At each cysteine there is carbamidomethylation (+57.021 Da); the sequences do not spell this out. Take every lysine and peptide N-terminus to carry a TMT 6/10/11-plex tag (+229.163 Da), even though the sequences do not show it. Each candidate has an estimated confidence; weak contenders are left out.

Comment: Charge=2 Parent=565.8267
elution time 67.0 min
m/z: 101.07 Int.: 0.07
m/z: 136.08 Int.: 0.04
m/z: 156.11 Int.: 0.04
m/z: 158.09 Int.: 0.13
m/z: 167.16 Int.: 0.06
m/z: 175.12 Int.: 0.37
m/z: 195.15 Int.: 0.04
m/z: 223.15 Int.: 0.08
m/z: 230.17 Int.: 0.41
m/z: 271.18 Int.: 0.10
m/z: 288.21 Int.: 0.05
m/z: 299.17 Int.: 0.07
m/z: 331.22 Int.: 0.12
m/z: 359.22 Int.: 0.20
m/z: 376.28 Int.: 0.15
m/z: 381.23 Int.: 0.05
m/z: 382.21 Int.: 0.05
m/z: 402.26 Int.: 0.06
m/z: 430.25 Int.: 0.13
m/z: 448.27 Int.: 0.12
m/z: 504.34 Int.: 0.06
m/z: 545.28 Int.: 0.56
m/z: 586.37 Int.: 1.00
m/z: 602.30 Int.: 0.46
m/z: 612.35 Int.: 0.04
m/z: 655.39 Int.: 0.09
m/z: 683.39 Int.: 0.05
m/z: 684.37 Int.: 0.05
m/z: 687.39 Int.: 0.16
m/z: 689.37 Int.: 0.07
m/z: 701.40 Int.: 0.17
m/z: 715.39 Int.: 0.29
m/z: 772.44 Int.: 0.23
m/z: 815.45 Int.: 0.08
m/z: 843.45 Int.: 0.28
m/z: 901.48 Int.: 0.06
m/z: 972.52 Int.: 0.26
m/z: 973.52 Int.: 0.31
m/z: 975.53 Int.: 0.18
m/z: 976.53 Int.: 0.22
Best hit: EADGLQLR
Match probability: 0.99
Mass error: +8.3 ppm
Intensity explained: 72%
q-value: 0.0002
Protein's organism: Desulfitobacterium hafniense
Measured neutral mass: 1129.639 Da
Residues whose order the peaks leave open: none
Fragment ions:
m/z: 101.07 Int.: 0.07 <immonium Q>
m/z: 136.08 Int.: 0.04 <?>
m/z: 156.11 Int.: 0.04 <?>
m/z: 158.09 Int.: 0.13 <y1-NH3>
m/z: 167.16 Int.: 0.06 <?>
m/z: 175.12 Int.: 0.37 <y1>
m/z: 195.15 Int.: 0.04 <?>
m/z: 223.15 Int.: 0.08 <?>
m/z: 230.17 Int.: 0.41 <tag ion>
m/z: 271.18 Int.: 0.10 <y2-NH3>
m/z: 288.21 Int.: 0.05 <y2>
m/z: 299.17 Int.: 0.07 <int(GLQ)>
m/z: 331.22 Int.: 0.12 <a1>
m/z: 359.22 Int.: 0.20 <b1>
m/z: 376.28 Int.: 0.15 <?>
m/z: 381.23 Int.: 0.05 <?>
m/z: 382.21 Int.: 0.05 <?>
m/z: 402.26 Int.: 0.06 <a2>
m/z: 430.25 Int.: 0.13 <b2>
m/z: 448.27 Int.: 0.12 <?>
m/z: 504.34 Int.: 0.06 <?>
m/z: 545.28 Int.: 0.56 <b3>
m/z: 586.37 Int.: 1.00 <y5>
m/z: 602.30 Int.: 0.46 <b4>
m/z: 612.35 Int.: 0.04 <?>
m/z: 655.39 Int.: 0.09 <?>
m/z: 683.39 Int.: 0.05 <y6-H2O>
m/z: 684.37 Int.: 0.05 <y6-NH3>
m/z: 687.39 Int.: 0.16 <a5>
m/z: 689.37 Int.: 0.07 <?>
m/z: 701.40 Int.: 0.17 <y6>
m/z: 715.39 Int.: 0.29 <b5>
m/z: 772.44 Int.: 0.23 <y7>
m/z: 815.45 Int.: 0.08 <a6>
m/z: 843.45 Int.: 0.28 <b6>
m/z: 901.48 Int.: 0.06 <?>
m/z: 972.52 Int.: 0.26 <?>
m/z: 973.52 Int.: 0.31 <?>
m/z: 975.53 Int.: 0.18 <?>
m/z: 976.53 Int.: 0.22 <?>

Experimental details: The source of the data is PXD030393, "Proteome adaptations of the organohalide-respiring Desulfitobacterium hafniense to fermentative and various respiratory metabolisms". Sample origin: Desulfitobacterium hafniense DCB-2. Conditions of this sample: strain: DCB-2; material: cells; extract: OFF-Gel peptide fraction; fraction: 01. Proteins were proteolysed with trypsin. Setup: Orbitrap Fusion Lumos, HCD.